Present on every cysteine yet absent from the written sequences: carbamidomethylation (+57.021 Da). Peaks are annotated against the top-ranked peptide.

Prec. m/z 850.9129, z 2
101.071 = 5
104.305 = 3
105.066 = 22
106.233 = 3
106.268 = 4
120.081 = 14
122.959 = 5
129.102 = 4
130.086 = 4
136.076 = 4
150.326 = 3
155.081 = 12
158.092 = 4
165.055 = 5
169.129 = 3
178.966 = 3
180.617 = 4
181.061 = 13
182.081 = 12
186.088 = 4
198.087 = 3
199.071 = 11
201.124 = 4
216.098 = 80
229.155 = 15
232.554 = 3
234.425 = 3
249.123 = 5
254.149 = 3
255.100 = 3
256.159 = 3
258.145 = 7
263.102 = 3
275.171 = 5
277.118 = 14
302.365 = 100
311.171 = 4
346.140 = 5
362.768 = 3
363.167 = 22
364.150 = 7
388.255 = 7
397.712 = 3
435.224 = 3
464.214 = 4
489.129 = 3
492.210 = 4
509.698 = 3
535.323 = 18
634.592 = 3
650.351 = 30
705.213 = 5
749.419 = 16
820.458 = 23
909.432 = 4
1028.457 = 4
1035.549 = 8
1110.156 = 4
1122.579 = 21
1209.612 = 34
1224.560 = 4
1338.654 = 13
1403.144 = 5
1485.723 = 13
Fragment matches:
ion	m/z
y2+ +QK	275.171
y3+ +L	388.255
y4+ +F	535.323
y5+ +D	650.351
y6+ +V	749.419
y7+ +A	820.458
y9+ +SQ	1035.549
y10+ +S	1122.579
y11+ +S	1209.612
y12+ +E	1338.654
y13+ +F	1485.723
b2+ +SQ	216.098
b3+ +F	363.167
b4+ +E	492.210
y1-H2O+	129.102
y1-NH3+	130.086
y2-NH3+	258.145
b2-H2O+	198.087
b2-NH3+	199.071
b3-NH3+	346.140
a4+	464.214
int FE-CO	249.123
int DF	263.102
int FE	277.118
int FES	364.150
imm Q	101.071
imm F	120.081
Leading candidate: SQFESSSQAVDFLQK [99%]
Elemental formula: C74H113N19O27
Calculated mass: 1699.8053 Da
Precursor mass error: +3.5 ppm
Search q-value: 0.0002
Measured neutral mass: 1699.811 Da
Cleavage: one end was not made by the enzyme
Residues whose order the peaks leave open: S1-Q2, S7-Q8, Q14-K15

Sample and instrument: Species of origin: Legionella pneumophila. The proteins were cleaved with trypsin. MS2 spectra: HCD, acquired on Q Exactive.